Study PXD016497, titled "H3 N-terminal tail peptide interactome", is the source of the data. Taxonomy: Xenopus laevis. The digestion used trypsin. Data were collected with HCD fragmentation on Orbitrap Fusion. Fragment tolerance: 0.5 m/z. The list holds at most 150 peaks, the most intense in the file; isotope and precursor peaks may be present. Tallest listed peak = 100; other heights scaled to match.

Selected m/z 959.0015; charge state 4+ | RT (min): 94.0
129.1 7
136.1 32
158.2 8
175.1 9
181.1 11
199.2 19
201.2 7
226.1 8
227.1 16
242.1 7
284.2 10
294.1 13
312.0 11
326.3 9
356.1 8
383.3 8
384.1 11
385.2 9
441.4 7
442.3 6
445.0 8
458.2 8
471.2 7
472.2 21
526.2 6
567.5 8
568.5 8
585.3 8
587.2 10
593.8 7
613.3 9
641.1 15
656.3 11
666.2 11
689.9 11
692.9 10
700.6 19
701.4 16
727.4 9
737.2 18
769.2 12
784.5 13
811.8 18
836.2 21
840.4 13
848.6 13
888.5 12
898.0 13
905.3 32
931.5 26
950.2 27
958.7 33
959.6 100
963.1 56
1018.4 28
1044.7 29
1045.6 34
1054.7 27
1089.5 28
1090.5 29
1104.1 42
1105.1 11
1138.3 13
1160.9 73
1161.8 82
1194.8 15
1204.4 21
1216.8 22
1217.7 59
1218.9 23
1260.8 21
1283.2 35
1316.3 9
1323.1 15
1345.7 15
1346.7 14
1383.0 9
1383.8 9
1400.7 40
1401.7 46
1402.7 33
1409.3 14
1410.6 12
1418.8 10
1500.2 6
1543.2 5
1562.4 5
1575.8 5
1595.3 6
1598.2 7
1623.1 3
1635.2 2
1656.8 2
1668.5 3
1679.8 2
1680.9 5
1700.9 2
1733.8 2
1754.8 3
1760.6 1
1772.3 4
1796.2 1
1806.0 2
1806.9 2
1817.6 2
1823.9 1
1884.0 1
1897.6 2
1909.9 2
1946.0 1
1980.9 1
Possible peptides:
1. LLVVTDPRADHQPITEASYVNIPTIALCNTDSPLR 0.40
2. LLVVTDPRADHQPLTEASYVNIPTIALCNTDSPLR 0.40
3. LLVVTDPRADHQPLTEASYVNLPTIALCNTDSPLR 0.15
The I/L forms fit the peaks equally well.
Precursor neutral mass: 3831.977 Da
Peak identities (first sequence):
| m/z | ion |
|---|---|
| 175.1 | y1+ |
| 385.2 | y3+ |
| 472.2 | y4+ |
| 587.2 | y5+ |
| 294.1 | y5++ |
| 905.3 | y8+ |
| 1018.4 | y9+ |
| 1089.5 | y10+ |
| 1400.7 | y13+ |
| 1754.8 | y32++ |
| 227.1 | b2+ |
| 326.3 | b3+ |
| 526.2 | b5+ |
| 1345.7 | b12+ |
| 1656.8 | b15+ |
| 1160.9 | b21++ |
| 811.8 | b22+++ |
| 1316.3 | b24++ |
| 199.2 | a2+ |
| 136.1 | immonium Y |
| 1346.7 | b12+ isotope |